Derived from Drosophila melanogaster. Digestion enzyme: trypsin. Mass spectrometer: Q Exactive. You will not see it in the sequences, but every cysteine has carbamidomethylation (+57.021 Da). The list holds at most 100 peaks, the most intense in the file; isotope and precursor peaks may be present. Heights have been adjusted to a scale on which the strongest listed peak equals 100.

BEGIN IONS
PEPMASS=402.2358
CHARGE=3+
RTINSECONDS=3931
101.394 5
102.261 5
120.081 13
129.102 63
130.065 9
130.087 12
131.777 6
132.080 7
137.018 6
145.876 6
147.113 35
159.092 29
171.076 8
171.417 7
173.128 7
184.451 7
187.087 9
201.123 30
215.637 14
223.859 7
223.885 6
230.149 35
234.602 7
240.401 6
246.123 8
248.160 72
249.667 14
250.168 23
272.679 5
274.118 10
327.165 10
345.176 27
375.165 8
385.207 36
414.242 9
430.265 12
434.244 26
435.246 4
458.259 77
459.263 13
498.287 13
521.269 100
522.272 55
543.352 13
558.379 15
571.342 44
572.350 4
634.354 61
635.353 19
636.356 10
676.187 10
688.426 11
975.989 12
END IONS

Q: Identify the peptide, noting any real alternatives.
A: {"TKDILLSWTK": "99%"}

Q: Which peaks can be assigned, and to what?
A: 521.269 y4; 458.259 b4; 248.160 y2; 129.102 y1-H2O; 634.354 y5; 522.272 y4 iso1; 571.342 b5; 230.149 b2; 147.113 y1; 201.123 LS internal; 159.092 imm. W; 345.176 b3; 635.353 y5 iso1; 459.263 b4 iso1; 543.352 a5; 430.265 a4; 130.087 y1-NH3; 274.118 SW internal; 636.356 y5 iso2; 327.165 b3-H2O; 375.165 SWT internal; 246.123 SW-CO internal; 173.128 LS-CO internal; 572.350 b5 iso1